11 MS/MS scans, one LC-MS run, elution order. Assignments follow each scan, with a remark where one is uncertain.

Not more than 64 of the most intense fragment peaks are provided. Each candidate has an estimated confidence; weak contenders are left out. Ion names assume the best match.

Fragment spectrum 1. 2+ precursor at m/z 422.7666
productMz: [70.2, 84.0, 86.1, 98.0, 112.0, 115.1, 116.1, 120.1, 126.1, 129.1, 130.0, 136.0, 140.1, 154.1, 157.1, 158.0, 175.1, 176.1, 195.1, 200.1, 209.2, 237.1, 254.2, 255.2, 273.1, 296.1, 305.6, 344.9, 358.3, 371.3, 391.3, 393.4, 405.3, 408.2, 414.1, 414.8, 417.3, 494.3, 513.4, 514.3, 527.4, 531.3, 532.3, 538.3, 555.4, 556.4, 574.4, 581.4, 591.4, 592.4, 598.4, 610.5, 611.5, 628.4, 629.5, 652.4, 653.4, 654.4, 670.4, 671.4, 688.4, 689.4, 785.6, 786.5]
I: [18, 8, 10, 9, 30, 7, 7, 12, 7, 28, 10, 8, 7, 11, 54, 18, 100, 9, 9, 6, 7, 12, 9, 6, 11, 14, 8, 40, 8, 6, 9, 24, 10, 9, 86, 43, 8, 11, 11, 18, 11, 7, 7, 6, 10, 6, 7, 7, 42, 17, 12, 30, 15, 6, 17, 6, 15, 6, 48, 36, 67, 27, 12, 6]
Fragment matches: none made
Proposed peptide: not identified

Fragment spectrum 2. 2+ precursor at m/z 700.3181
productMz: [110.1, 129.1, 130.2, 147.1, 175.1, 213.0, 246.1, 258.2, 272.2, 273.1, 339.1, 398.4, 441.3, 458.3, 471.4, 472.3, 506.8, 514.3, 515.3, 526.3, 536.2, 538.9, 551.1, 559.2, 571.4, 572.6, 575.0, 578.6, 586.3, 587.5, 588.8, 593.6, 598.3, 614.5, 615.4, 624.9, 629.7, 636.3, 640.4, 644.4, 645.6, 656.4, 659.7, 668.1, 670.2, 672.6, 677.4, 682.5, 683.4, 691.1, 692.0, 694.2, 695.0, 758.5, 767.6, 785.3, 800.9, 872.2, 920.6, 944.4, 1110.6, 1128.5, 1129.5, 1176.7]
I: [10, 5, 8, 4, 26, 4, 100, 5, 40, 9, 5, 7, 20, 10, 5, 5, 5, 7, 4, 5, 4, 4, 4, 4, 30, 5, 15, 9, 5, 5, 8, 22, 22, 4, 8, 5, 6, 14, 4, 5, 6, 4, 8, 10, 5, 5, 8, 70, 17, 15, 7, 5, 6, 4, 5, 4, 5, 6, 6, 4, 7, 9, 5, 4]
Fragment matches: {"175.1": "y1", "272.2": "y2", "571.4": "y5-H2O", "694.2": "b6-H2O", "1110.6": "b10-H2O", "1128.5": "b10", "1129.5": "b10 13C"}
Proposed peptide: HSTC[Carbamidomethyl]EPVTTDPR (0.60) / something else (0.40)

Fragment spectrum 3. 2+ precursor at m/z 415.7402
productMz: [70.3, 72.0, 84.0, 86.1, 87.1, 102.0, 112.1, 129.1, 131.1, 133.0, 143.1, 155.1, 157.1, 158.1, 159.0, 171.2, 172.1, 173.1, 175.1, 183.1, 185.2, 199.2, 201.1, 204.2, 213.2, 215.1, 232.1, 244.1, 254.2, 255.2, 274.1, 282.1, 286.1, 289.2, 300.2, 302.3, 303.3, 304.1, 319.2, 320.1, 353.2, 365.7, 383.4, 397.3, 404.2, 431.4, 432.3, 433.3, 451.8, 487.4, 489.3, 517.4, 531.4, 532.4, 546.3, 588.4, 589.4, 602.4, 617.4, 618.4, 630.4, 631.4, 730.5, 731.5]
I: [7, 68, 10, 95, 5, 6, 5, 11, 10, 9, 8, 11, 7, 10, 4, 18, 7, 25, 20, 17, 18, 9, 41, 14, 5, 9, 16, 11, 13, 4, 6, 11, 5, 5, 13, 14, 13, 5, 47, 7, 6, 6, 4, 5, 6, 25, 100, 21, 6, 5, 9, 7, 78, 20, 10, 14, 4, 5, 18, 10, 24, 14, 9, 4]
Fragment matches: none made
Proposed peptide: not identified

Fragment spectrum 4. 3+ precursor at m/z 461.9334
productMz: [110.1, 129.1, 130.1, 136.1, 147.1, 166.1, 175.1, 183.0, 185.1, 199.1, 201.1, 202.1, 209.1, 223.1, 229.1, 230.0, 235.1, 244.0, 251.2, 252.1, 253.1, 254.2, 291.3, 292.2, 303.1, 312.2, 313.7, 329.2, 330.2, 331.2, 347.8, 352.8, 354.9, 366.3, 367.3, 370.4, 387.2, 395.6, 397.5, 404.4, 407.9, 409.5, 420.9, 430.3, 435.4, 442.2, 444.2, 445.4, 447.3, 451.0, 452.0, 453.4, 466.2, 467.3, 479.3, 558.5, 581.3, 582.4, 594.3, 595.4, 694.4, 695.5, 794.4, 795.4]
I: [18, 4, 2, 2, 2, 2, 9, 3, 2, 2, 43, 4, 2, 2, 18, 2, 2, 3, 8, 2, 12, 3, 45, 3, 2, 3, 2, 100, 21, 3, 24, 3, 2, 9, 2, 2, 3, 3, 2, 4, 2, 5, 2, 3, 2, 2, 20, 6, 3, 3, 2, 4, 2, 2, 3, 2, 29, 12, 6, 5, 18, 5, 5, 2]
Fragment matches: none made
Proposed peptide: no reliable match

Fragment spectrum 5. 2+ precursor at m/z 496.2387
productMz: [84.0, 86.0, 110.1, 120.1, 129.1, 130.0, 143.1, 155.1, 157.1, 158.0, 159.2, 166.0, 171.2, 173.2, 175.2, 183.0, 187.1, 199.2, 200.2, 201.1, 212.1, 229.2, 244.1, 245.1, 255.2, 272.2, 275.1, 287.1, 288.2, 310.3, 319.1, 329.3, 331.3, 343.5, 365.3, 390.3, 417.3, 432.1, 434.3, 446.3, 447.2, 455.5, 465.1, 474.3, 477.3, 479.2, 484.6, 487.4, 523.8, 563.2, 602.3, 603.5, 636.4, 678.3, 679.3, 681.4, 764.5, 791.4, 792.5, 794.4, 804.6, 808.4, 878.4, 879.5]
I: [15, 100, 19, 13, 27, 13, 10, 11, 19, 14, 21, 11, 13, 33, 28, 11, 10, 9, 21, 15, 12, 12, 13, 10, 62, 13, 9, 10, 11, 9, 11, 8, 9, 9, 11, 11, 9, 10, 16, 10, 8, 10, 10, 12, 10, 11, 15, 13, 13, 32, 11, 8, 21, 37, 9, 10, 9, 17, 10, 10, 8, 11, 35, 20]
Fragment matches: {"157.1": "y1-H2O", "173.2": "a2", "175.2": "y1", "201.1": "b2", "319.1": "y3", "434.3": "y4", "487.4": "prec-H2O++", "563.2": "y5", "678.3": "y6", "679.3": "y6 13C", "791.4": "y7", "792.5": "y7 13C", "878.4": "y8", "879.5": "y8 13C"}
Proposed peptide: LSLDEDSGR (0.98)
Monoisotopic mass: 990.4618 Da | Bonds covered: 7 of 8

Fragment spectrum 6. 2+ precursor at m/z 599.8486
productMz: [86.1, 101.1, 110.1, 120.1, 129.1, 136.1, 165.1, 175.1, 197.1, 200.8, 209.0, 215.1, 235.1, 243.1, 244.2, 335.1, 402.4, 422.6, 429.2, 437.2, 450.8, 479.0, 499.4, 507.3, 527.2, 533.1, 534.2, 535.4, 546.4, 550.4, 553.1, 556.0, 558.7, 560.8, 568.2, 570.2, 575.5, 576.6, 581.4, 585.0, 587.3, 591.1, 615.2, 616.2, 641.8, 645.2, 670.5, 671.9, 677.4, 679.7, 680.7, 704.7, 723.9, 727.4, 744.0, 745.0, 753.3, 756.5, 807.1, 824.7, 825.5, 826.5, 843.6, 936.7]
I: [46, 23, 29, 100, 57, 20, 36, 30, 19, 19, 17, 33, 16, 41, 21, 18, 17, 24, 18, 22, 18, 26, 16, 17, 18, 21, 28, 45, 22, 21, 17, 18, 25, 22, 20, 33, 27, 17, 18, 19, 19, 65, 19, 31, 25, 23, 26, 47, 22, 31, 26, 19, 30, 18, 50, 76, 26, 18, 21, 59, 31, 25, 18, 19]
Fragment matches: {"86.1": "imm. L/I", "175.1": "y1", "215.1": "a2", "243.1": "b2", "479.0": "y9++", "499.4": "y4", "535.4": "y10++", "587.3": "b6", "591.1": "prec-H2O++", "753.3": "b8-H2O", "756.5": "y7", "843.6": "y8"}
Proposed peptide: ELLSSGLARPR (0.90)
Monoisotopic mass: 1197.6830 Da | Bonds covered: 7 of 10

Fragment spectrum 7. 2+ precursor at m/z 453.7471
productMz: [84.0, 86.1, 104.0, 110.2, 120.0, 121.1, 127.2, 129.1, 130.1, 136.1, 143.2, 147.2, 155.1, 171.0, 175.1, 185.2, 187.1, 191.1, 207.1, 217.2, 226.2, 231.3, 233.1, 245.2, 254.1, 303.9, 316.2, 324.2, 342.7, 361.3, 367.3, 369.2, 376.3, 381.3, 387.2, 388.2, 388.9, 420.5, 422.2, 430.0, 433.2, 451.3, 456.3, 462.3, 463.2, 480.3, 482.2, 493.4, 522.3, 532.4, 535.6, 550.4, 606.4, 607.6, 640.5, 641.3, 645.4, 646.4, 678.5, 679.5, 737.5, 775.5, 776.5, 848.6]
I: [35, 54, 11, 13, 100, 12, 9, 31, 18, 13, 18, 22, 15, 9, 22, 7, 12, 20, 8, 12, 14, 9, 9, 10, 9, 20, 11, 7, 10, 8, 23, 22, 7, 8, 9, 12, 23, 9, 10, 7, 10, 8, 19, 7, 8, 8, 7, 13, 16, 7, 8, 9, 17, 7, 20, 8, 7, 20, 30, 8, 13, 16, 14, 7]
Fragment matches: {"86.1": "imm. L/I", "136.1": "imm. Y", "175.1": "y1", "367.3": "b4-H2O", "451.3": "y3", "456.3": "b5", "522.3": "y4", "678.5": "y6", "679.5": "y6 13C", "775.5": "y7"}
Proposed peptide: MPGVAYLR (0.65) / something else (0.35)

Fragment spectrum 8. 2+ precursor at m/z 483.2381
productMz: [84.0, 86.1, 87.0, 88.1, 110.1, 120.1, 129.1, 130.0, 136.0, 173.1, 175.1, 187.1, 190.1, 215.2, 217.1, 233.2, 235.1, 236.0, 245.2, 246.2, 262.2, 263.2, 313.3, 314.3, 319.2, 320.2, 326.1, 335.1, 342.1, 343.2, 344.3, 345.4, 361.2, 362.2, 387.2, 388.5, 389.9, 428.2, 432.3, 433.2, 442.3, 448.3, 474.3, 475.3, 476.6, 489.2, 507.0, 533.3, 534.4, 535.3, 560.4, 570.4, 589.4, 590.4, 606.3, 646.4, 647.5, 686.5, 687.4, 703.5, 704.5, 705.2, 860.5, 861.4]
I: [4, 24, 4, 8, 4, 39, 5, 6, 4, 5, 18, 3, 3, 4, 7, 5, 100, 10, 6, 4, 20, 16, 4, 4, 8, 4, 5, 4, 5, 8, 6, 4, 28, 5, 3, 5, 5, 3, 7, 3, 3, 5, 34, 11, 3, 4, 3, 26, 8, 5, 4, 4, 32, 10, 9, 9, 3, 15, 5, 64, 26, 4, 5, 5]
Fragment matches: {"86.1": "imm. L/I", "88.1": "a1", "120.1": "imm. F", "175.1": "y1", "235.1": "a2", "262.2": "y2", "263.2": "b2", "343.2": "y3-H2O or y6-H2O++", "361.2": "y3", "362.2": "y3 13C", "589.4": "y5", "590.4": "y5 13C", "686.5": "y6-NH3 or b6-H2O", "703.5": "y6", "704.5": "y6 13C"}
Proposed peptide: DFNDLVSR (0.95)
Monoisotopic mass: 964.4614 Da | Bonds covered: 5 of 7

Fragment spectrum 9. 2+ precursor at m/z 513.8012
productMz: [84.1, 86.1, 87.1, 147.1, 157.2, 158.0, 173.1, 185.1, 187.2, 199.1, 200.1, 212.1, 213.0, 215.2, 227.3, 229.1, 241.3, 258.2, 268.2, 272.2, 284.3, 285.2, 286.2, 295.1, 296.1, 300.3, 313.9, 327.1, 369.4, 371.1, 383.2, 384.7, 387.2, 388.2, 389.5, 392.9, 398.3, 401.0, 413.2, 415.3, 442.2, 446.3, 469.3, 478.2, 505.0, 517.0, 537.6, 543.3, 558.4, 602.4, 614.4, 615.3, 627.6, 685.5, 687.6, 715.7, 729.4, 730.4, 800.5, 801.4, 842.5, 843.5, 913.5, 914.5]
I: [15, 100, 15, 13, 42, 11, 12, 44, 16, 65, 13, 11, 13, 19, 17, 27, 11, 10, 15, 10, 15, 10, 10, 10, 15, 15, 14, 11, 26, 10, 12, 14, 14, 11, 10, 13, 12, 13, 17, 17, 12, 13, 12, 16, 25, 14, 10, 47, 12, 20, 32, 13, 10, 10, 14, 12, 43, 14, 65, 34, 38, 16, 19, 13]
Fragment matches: {"157.2": "a2", "185.1": "b2", "272.2": "y5++", "413.2": "b4", "446.3": "y4", "505.0": "prec-H2O++", "543.3": "y5", "614.4": "y6", "615.3": "y6 13C", "729.4": "y7", "730.4": "y7 13C", "842.5": "y8", "843.5": "y8 13C", "913.5": "y9", "914.5": "y9 13C"}
Proposed peptide: LALDAPLASR (0.95)
Monoisotopic mass: 1025.5869 Da | Bonds covered: 6 of 9

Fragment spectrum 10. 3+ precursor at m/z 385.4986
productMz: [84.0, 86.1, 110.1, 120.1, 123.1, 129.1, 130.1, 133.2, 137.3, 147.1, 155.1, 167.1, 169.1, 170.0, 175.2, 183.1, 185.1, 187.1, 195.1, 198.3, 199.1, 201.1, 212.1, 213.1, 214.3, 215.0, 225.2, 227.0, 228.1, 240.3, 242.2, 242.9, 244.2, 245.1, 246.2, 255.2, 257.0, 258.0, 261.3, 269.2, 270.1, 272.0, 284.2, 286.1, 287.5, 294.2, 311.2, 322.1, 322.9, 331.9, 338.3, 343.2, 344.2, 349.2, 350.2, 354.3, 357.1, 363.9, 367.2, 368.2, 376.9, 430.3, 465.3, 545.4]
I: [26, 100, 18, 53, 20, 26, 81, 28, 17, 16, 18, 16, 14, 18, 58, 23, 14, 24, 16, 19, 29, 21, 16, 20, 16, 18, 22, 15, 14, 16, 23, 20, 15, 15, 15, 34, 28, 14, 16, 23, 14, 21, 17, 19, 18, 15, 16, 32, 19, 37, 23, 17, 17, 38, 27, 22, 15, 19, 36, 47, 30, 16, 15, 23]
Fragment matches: none made
Proposed peptide: no peptide assigned

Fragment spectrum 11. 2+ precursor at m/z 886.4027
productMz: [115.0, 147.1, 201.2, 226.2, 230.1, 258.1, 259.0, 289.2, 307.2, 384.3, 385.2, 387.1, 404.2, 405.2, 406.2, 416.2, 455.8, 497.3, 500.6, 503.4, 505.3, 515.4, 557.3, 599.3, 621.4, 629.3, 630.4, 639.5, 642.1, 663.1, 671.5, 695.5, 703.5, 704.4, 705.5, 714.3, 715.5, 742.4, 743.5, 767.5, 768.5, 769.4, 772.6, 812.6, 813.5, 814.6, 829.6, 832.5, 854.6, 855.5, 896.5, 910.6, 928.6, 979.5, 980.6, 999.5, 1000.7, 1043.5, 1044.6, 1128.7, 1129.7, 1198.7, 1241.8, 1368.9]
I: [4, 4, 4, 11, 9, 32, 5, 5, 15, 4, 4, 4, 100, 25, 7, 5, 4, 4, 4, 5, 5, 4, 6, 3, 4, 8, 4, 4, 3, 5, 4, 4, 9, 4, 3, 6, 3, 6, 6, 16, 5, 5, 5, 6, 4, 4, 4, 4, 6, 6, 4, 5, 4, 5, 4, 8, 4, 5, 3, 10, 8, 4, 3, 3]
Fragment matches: {"147.1": "y1", "289.2": "y2-H2O", "307.2": "y2", "387.1": "y3-NH3", "404.2": "y3", "405.2": "y3 13C", "503.4": "y4", "854.6": "b8", "999.5": "y9-H2O", "1368.9": "b13"}
Proposed peptide: ESDPQPTVSWAAVPC[Carbamidomethyl]Q (0.90)
Monoisotopic mass: 1770.7883 Da | Bonds covered: 5 of 15

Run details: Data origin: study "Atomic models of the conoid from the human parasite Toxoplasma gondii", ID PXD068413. The specimen is from Toxoplasma gondii. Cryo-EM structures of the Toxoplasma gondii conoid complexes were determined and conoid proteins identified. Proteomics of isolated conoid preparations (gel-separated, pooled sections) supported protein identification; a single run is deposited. Proteins were subjected to digestion with trypsin. Run on Orbitrap Eclipse. Fragment m/z values are accurate only to about 0.5.